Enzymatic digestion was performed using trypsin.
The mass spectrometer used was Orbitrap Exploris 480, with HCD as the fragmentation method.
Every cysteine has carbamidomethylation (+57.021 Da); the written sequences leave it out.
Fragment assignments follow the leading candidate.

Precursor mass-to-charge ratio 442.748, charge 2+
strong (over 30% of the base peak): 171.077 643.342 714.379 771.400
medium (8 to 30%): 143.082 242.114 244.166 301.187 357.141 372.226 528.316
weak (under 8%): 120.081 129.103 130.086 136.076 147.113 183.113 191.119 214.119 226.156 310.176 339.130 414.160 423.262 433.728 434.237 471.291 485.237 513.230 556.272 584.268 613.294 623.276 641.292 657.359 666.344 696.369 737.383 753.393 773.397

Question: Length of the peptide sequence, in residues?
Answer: Number of residues: 8.

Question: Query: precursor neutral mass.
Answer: 883.481 Da, i.e. (m/z − 1.00728) × 2.

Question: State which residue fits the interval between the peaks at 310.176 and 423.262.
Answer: The residue matching the gap of 113.086 is leucine or isoleucine (L/I), residue mass 113.084.

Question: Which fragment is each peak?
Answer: 147.113 -> y1 +K, 310.176 -> y2 +Y, 423.262 -> y3 +L, 657.359 -> y5 +AY, 714.379 -> y6 +G, 771.400 -> y7 +G, 129.103 -> y1-H2O, 130.086 -> y1-NH3, 434.237 -> precursor-NH3(2+), 136.076 -> Imm-Y

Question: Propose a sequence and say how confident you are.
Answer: {"LGGAYLYK": "99%"}

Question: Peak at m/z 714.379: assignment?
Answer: Ion y6 is the peak at m/z 714.379: the last 6 residues (GAYLYK), charge 1+.

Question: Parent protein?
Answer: Integral membrane protein 2B (ITM2B, Q9Y287), residues 70 to 77.